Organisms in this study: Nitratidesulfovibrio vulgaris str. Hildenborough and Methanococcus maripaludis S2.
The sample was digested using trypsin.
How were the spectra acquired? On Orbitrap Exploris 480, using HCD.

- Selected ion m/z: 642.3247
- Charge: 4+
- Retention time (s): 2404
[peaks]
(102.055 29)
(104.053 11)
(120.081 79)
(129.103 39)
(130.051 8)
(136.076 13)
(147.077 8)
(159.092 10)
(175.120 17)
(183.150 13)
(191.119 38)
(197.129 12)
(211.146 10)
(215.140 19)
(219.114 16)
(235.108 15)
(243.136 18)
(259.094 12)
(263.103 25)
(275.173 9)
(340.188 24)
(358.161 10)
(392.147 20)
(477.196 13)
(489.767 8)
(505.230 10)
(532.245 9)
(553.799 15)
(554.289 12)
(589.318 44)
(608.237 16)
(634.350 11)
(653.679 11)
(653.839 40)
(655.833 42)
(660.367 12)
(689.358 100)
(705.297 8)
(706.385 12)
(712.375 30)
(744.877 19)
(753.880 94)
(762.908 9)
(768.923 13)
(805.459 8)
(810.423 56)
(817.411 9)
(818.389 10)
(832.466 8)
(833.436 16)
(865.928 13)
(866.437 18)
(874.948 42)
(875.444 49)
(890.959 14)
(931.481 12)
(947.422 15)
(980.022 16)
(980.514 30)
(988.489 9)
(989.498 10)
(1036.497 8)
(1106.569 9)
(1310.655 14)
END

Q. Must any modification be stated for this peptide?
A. No, nothing to report.

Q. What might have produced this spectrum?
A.
#1 AFEEMPLEIEAEAQTVYFHRR (highly likely)

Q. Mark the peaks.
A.
175.120	y1
489.767	y7²⁺
553.799	y8²⁺
589.318	y9²⁺
653.839	y10²⁺
689.358	y11²⁺
753.880	y12²⁺
810.423	y13²⁺
874.948	y14²⁺
931.481	y15²⁺
980.022	y16²⁺
653.679	y16³⁺
219.114	b2
477.196	b4
608.237	b5
705.297	b6
818.389	b7
947.422	b8
744.877	y12-H2O²⁺
865.928	y14-H2O²⁺
866.437	y14-NH3²⁺
191.119	a2
183.150	int. PL-CO
211.146	int. PL
215.140	int. LE-CO
243.136	int. LE
259.094	int. EE
340.188	int. PLE
102.055	Imm-E
104.053	Imm-M
120.081	Imm-F
136.076	Imm-Y
875.444	y14²⁺ 13C

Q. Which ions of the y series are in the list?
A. y1, y7, y8, y9, y10, y11, y12, y13, y14, y15 and y16.

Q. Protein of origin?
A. Organic solvent tolerance protein, putative (DVU_0954, Q72DH5, Nitratidesulfovibrio vulgaris), residues 411 to 431.